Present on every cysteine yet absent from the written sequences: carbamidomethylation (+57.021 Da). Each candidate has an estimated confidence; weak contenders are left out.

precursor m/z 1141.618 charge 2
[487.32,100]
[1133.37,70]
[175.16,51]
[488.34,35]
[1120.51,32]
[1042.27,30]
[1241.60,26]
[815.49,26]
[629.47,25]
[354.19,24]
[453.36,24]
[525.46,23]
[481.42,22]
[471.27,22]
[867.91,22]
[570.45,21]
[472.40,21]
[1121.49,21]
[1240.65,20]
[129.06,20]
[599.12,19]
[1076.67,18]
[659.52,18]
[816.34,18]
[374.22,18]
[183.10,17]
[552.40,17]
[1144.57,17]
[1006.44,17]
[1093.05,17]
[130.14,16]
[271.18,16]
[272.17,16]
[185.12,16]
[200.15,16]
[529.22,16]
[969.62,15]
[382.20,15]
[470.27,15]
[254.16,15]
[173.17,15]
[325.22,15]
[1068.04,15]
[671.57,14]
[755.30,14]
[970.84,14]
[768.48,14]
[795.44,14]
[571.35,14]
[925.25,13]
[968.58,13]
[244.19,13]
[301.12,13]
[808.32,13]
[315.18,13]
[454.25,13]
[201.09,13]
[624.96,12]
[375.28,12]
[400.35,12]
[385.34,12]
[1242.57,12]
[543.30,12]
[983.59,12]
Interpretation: VTAAGAVVSGVIPMVDRGDIAAGR
Est. probability: 0.99
Modifications: none; Monoisotopic mass: 2281.2212 Da; Matched intensity: 42%; Backbone bonds with an ion: 10 of 23; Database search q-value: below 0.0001; Protein match: Orotate phosphoribosyltransferase (pyrE, I7GB03); Species: Mycolicibacterium smegmatis; Neutral mass: 2281.221 Da; Order not shown by the fragments: V1-A3, A4-G5, V8-I12, P13-D16, G18-D19, A21-G23
Labelled peaks: y5 (487.32), y1 (175.16), y5 isotope (488.34), y8 (815.49), y12 2+ (629.47), b6-H2O (453.36), b6 (471.27), b7 (570.45), y12-NH3 (1240.65), y7 (659.52), y4 (374.22), b2-H2O (183.10), b7-H2O (552.40), b3 (272.17), b5-H2O (382.20), y5-NH3 (470.27), b3-H2O (254.16), a2 (173.17), b4-H2O (325.22), b10-H2O (795.44), a3 (244.19), a4 (315.18), b5 (400.35)

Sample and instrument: The sample is from Mycolicibacterium smegmatis. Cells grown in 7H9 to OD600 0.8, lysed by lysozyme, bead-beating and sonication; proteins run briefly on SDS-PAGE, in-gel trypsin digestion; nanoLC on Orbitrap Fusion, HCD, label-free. Conditions of this sample: material: whole cells; medium: Middlebrook 7H9; time: mid-exponential phase (OD600 0.8); genotype: wild type. The protein sample was treated with trypsin for digestion. The measurements were made on Orbitrap Fusion. Low-resolution MS/MS; allow 0.5 m/z on fragment masses.